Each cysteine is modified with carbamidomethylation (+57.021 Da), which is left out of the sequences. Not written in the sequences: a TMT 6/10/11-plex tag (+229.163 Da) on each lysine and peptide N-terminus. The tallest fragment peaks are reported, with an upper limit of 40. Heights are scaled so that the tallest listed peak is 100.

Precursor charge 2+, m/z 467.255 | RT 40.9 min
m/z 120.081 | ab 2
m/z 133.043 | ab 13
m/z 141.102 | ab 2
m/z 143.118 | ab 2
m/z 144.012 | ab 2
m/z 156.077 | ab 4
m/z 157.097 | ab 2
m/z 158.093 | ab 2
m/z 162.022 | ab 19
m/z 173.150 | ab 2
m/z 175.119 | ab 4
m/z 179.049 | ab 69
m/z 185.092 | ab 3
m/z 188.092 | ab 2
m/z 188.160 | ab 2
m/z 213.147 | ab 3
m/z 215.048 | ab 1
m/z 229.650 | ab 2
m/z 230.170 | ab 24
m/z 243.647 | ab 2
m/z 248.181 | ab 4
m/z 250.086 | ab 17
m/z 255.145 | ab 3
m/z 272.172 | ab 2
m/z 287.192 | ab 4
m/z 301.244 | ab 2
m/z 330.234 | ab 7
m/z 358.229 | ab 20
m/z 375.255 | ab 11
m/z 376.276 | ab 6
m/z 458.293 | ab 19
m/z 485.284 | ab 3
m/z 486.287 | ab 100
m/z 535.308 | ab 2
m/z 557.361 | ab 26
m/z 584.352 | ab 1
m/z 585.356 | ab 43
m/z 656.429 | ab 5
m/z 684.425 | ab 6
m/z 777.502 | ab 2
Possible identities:
* GAQVVAC	confident, 99%
Elemental formula: C36[13C]4H69N10[15N]O12S | Theoretical neutral mass: 932.4952 Da | Matched intensity: 79% | Protein's organism: Mus musculus | Termini: one end was not made by the enzyme | Stretches of unproven order: none
Assigned peaks:
179.049  y1
250.086  y2
287.192  b1
358.229  b2
486.287  b3
585.356  b4
684.425  b5
330.234  a2
458.293  a3
557.361  a4
656.429  a5
133.043  C(cam) immonium
230.170  tag ion

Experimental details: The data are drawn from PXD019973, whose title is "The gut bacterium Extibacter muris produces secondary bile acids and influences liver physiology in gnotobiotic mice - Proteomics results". Taxonomy: Mus musculus. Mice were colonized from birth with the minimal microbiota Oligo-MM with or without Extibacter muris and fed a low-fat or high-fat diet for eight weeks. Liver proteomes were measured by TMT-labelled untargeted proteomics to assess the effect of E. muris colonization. Conditions of this sample: material: liver. The peptides come from proteins digested with trypsin. Data acquired on Q Exactive HF.